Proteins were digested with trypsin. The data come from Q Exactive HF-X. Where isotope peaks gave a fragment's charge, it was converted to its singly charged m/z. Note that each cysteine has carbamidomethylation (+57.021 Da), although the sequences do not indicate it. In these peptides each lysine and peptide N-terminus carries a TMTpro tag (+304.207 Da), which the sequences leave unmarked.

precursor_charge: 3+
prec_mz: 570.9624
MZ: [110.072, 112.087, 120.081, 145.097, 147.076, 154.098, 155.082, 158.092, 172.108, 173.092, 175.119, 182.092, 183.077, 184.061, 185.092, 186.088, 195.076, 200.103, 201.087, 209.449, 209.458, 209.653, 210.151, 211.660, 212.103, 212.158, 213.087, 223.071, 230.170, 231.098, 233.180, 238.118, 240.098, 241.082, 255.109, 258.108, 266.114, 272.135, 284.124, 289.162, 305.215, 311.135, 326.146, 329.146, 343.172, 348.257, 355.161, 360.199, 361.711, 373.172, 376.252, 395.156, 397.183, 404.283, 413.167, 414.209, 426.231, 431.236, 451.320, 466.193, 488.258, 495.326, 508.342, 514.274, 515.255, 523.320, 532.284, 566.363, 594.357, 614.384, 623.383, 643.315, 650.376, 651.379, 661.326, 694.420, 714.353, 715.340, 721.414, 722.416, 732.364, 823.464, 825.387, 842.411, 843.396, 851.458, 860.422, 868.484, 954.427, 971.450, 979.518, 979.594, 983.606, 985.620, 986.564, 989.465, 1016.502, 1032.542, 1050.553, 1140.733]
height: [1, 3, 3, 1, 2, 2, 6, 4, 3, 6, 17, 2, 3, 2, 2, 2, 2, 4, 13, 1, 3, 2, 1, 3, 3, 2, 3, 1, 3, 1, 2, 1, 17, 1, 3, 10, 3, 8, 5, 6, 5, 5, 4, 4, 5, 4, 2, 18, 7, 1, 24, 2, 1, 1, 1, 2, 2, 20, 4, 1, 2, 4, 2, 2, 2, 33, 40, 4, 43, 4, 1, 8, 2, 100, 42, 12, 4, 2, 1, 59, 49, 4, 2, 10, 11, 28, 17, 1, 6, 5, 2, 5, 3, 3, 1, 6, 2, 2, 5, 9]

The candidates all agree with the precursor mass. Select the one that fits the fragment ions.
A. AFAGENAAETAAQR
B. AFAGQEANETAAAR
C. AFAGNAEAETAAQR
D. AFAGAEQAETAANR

D, that is, AFAGAEQAETAANR.

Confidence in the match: firm
Annotation: 112.087 is R-NH3 immonium, 120.081 is F immonium, 145.097 is internal TA-CO, 155.082 is internal TA-H2O, 158.092 is y1-NH3, 172.108 is internal QA-CO, 173.092 is internal TA, 175.119 is y1, 183.077 is internal AE-H2O, 186.088 is internal AN, 200.103 is internal QA, 201.087 is internal AE, 213.087 is internal ET-H2O, 231.098 is internal ET, 240.098 is internal EQ-H2O, 258.108 is internal EQ, 272.135 is y2-NH3, 289.162 is y2, 305.215 is intact tag, 311.135 is internal AEQ-H2O, 329.146 is internal AEQ, 343.172 is y3-NH3, 348.257 is a1, 360.199 is y3, 373.172 is internal AETA, 376.252 is b1, 414.209 is y4-NH3, 431.236 is y4, 495.326 is a2, 514.274 is y5-H2O, 515.255 is y5-NH3, 523.320 is b2, 532.284 is y5, 566.363 is a3, 594.357 is b3, 623.383 is a4, 643.315 is y6-H2O, 651.379 is b4, 661.326 is y6, 694.420 is a5, 714.353 is y7-H2O, 715.340 is y7-NH3, 722.416 is b5, 732.364 is y7, 823.464 is a6, 842.411 is y8-H2O, 843.396 is y8-NH3, 851.458 is b6, 860.422 is y8, 971.450 is y9-H2O, 979.518 is b7, 989.465 is y9, 1032.542 is b8-H2O, 1050.553 is b8